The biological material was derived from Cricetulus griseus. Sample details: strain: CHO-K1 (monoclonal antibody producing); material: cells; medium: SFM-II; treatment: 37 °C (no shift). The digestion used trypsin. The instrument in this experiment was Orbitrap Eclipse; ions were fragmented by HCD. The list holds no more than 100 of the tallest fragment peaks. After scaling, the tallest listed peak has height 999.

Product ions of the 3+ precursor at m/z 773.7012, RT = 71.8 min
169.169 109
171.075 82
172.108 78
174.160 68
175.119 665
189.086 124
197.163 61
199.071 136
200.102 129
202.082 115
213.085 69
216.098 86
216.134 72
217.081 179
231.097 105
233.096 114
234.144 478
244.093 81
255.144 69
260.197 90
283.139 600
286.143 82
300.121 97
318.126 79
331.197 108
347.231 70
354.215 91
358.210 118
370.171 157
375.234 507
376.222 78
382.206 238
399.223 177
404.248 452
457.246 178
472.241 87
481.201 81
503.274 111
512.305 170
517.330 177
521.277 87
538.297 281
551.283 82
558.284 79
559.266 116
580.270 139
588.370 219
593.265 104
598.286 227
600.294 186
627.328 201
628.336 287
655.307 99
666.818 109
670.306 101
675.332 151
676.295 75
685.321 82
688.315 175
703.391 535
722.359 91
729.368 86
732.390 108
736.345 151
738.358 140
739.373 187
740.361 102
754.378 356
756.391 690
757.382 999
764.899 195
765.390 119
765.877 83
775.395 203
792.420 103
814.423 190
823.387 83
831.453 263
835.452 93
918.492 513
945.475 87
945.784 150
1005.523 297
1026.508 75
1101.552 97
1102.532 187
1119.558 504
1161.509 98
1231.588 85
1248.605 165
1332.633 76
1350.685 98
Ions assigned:
234.144 y(2)
347.231 y(3)
404.248 y(4)
517.330 y(5)
588.370 y(6)
703.391 y(7)
831.453 y(8)
918.492 y(9)
1005.523 y(10)
1119.558 y(11)
1248.605 y(12)
675.332 y(13)++
217.081 b(2)
598.286 b(6)
655.307 b(7)
754.378 b(8)
216.134 y(2)-H2O
814.423 y(8)-NH3
1101.552 y(11)-H2O
1102.532 y(11)-NH3
551.283 y(11)-H2O++
1231.588 y(12)-NH3
1332.633 y(13)-NH3
666.818 y(13)-NH3++
199.071 b(2)-H2O
481.201 b(5)-H2O
580.270 b(6)-H2O
823.387 b(9)-H2O
189.086 a(2)
286.143 a(3)
283.139 int PGQ
300.121 int SET-H2O
318.126 int SET
370.171 int SPGQ
382.206 int PGQV
538.297 int PGQVGV
Candidate sequences:
- ESPGQVGVSETENSSQDALGLSK, probability 0.99
PTMs: none | Formula: C94H155N27O41 | Mass error: -2.4 ppm | Matched intensity: 46% | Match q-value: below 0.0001 | Precursor neutral mass: 2318.082 Da